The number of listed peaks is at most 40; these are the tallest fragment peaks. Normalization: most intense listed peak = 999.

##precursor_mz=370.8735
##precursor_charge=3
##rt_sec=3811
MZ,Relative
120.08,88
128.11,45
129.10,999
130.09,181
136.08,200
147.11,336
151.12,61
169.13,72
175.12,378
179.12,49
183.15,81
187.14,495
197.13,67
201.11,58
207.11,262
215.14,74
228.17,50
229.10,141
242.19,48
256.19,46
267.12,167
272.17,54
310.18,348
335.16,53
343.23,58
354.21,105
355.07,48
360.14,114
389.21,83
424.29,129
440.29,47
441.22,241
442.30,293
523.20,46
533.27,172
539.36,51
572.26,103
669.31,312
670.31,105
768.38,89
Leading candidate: TIKVPMMYK
Conf.: confident
Chemical formula: C51H87N11O12S2 | Calculated monoisotopic mass: 1109.5977 Da | Error: +0.9 ppm | Share of listed intensity explained: 71% | Cleavages seen: 7 of 8 | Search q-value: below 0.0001 | Neutral mass: 1109.599 Da | Order taken from the database: T1-I2
What each peak is: 129.10: y1-H2O, 130.09: y1-NH3, 136.08: imm Y, 147.11: y1, 187.14: a2, 197.13: b2-H2O, 201.11: int. PM-CO, 215.14: b2, 228.17: int. KV, 229.10: int. PM, 242.19: int. IK, 310.18: y2, 335.16: y5^2, 343.23: b3, 360.14: int. PMM, 424.29: b4-H2O, 441.22: y3, 442.30: b4, 523.20: int. PMMY, 539.36: b5, 572.26: y4, 669.31: y5, 768.38: y6

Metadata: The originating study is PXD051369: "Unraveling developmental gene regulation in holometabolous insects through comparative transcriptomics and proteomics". Sample from Bombyx mori. Recorded for this sample: material: whole animal; time: pupa, day 3 post-pupation; stage: pupa. Digestion: trypsin. Acquired on Orbitrap Exploris 480 with HCD.